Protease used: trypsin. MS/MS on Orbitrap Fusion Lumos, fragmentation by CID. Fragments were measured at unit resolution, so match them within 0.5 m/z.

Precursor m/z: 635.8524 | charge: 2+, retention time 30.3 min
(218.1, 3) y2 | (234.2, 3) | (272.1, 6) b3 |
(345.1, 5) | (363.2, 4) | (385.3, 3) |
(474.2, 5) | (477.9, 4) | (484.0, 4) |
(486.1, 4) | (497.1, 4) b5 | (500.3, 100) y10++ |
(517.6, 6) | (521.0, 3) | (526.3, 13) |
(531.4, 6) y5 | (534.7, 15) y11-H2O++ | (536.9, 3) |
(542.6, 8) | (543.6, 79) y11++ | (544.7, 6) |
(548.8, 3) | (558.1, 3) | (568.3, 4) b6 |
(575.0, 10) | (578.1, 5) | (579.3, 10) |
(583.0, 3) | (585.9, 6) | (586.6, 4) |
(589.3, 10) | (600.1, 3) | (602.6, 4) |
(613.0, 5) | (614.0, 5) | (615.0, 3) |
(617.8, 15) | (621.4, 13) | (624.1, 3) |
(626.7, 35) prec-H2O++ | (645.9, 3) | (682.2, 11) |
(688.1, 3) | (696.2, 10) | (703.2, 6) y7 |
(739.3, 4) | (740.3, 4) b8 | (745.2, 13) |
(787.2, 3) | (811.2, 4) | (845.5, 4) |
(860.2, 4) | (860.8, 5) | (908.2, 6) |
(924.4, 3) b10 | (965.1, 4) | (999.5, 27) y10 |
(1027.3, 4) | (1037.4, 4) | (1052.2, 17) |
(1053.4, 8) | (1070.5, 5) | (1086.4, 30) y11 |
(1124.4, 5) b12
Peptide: AISPQATAALEAK
Match probability: 0.99
Modified residues: none | Mass error: -2.1 ppm | Explained intensity: 53% | Bond coverage: 8 of 12 | Precursor neutral mass: 1269.690 Da | Stretches of unproven order: A1-I2, P4-Q5, T7-A8, A9-L10